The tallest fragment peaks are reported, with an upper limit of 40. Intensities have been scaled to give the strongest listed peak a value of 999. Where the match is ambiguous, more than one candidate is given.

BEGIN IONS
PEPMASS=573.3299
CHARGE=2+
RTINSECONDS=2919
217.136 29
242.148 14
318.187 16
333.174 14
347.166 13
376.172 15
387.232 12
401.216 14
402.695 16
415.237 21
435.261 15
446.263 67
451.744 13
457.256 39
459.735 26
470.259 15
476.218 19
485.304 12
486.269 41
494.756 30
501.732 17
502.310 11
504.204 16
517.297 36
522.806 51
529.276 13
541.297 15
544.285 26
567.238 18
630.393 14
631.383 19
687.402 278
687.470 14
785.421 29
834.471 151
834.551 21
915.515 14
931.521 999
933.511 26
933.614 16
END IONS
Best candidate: TLPFGLALADK
Confidence: very high
Mods: none; Theoretical neutral mass: 1144.6492 Da; Backbone bonds with an ion: 7 of 10; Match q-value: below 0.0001; Source protein: Alanine dehydrogenase (CCNA_03689, A0A0H3CC84)
Interpreted peaks:
- internal GLA, 242.148
- y3, 333.174
- y4, 446.263
- y9-H2O++, 457.256
- internal PFGLA, 486.269
- y5, 517.297
- y10++, 522.806
- y7, 687.402
- y8, 834.471
- y9, 931.521

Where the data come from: The sample analysed here came from Caulobacter vibrioides NA1000. Sample details: strain: NA1000; medium: PYE. Proteins were digested with trypsin. Instrument: timsTOF Pro.